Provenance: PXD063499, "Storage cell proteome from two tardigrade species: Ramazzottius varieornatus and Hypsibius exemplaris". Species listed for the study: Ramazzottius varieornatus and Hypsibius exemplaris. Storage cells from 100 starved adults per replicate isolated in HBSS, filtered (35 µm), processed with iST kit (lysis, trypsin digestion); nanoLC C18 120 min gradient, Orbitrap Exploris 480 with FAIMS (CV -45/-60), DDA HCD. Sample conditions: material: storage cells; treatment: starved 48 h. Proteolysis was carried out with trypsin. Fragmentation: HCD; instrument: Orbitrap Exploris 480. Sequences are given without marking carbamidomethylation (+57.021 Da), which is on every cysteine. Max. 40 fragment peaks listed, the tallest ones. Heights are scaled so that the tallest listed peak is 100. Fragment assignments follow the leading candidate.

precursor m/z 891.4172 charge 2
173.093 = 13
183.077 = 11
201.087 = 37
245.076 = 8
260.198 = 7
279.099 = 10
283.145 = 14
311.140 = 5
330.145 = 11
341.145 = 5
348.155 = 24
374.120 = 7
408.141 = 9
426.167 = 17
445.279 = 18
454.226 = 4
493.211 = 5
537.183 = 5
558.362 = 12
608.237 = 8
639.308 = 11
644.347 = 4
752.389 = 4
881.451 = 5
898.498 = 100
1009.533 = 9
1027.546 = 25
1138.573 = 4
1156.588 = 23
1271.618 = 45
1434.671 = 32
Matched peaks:
260.198: y(2)
445.279: y(4)
558.362: y(5)
898.498: y(8)
1027.546: y(9)
1156.588: y(10)
1271.618: y(11)
1434.671: y(12)
201.087: b(2)
348.155: b(3)
1009.533: y(9)-H2O
1138.573: y(10)-H2O
183.077: b(2)-H2O
330.145: b(3)-H2O
493.211: b(4)-H2O
608.237: b(5)-H2O
173.093: a(2)
245.076: int. DE
279.099: int. YD
283.145: int. FY-CO
311.140: int. FY
341.145: int. PQD
374.120: int. DEE
408.141: int. YDE
426.167: int. FYD
537.183: int. YDEE
639.308: int. PQDINA
Suggested sequence: EAFYDEEPQDINAIK
P(correct): 0.99
Molecular formula: C79H116N18O29 | Calculated monoisotopic mass: 1780.8156 Da | Error: +2.4 ppm | Matched intensity: 96% | Cleavages seen: 9 of 14 | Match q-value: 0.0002 | Protein match: SMP-LTD domain-containing protein (RvY_13997-1, A0A1D1VRK0) | Organism: Ramazzottius varieornatus | Measured neutral mass: 1780.820 Da